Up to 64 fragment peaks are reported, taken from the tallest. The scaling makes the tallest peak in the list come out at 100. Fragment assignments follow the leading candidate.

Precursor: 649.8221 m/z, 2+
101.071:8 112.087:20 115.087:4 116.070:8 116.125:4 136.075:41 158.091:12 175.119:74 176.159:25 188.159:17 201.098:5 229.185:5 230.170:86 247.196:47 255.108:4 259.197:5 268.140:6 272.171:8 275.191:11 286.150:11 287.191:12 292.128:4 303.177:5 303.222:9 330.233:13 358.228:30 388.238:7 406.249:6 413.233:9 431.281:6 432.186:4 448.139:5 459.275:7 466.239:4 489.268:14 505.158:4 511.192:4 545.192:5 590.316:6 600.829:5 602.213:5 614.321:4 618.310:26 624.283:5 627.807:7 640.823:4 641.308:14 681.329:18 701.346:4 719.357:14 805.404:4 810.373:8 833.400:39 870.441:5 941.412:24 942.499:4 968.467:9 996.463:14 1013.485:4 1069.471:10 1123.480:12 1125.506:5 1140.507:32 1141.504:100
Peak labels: 101.071 (immonium Q), 112.087 (immonium R-NH3), 136.075 (immonium Y), 158.091 (y1-NH3), 175.119 (y1), 230.170 (cleaved tag), 286.150 (y2-NH3), 292.128 (YQ internal), 303.177 (y2), 330.233 (a1), 358.228 (b1), 466.239 (y3), 489.268 (b2), 590.316 (a3), 618.310 (b3), 641.308 (parent-NH3(2+)), 681.329 (y5), 701.346 (b4-H2O), 719.357 (b4), 805.404 (a5), 810.373 (y6), 833.400 (b5), 941.412 (y7), 968.467 (a6), 996.463 (b6)
Match: (+229.16)-QMETNYQR [99%]
Modifications: a TMT 6/10/11-plex tag on the N-terminus; Calculated monoisotopic mass: 1297.6288 Da; Precursor mass error: +0.7 ppm; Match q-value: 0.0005; From protein: Elongator complex protein 1 (NEMVEDRAFT_v1g189570, A7SGD5); Observed mass: 1297.630 Da

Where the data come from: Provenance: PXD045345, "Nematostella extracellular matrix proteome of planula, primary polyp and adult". The sample material stems from Nematostella vectensis. Sample details: material: decellularized mesoglea (extracellular matrix). Cleavage enzyme: trypsin. Data acquired on Q Exactive.